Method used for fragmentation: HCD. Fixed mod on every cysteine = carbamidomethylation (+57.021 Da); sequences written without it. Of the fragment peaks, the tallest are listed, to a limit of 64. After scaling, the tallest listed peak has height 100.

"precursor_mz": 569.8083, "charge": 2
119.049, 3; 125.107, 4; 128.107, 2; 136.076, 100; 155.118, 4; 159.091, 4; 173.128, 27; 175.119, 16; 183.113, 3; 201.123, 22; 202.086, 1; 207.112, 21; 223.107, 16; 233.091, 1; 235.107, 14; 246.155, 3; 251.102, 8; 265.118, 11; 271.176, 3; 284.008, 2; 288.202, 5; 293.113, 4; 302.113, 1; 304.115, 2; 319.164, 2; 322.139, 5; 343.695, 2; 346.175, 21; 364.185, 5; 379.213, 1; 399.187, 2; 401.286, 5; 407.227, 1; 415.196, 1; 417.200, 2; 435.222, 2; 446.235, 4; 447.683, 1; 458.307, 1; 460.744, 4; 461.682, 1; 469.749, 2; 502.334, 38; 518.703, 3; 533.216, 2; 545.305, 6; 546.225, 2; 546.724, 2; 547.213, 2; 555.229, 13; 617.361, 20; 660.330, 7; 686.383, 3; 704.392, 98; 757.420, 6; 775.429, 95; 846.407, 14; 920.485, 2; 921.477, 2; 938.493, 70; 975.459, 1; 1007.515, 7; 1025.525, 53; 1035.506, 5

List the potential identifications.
{"LSYASDTLIR": 0.99}

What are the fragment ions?
175.119 -> y1 +R, 288.202 -> y2 +I, 401.286 -> y3 +L, 502.334 -> y4 +T, 617.361 -> y5 +D, 704.392 -> y6 +S, 775.429 -> y7 +A, 938.493 -> y8 +Y, 469.749 -> y8++, 1025.525 -> y9 +S, 201.123 -> b2 +LS, 364.185 -> b3 +Y, 435.222 -> b4 +A, 271.176 -> y2-NH3, 686.383 -> y6-H2O, 343.695 -> y6-H2O++, 757.420 -> y7-H2O, 379.213 -> y7-H2O++, 920.485 -> y8-H2O, 460.744 -> y8-H2O++, 1007.515 -> y9-H2O, 183.113 -> b2-H2O, 346.175 -> b3-H2O, 173.128 -> a2, 407.227 -> a4, 207.112 -> internal YA-CO, 223.107 -> internal SY-CO, 233.091 -> internal SY-H2O, 235.107 -> internal YA, 251.102 -> internal SY, 304.115 -> internal SDT, 322.139 -> internal SYA, 417.200 -> internal SDTL, 136.076 -> immonium Y

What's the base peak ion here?
Ion: immonium Y. m/z: 136.076. Corresponds to the immonium ion of tyrosine.

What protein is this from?
Dipeptidase 3 (DPEP3, Q9H4B8), residues 267 to 276.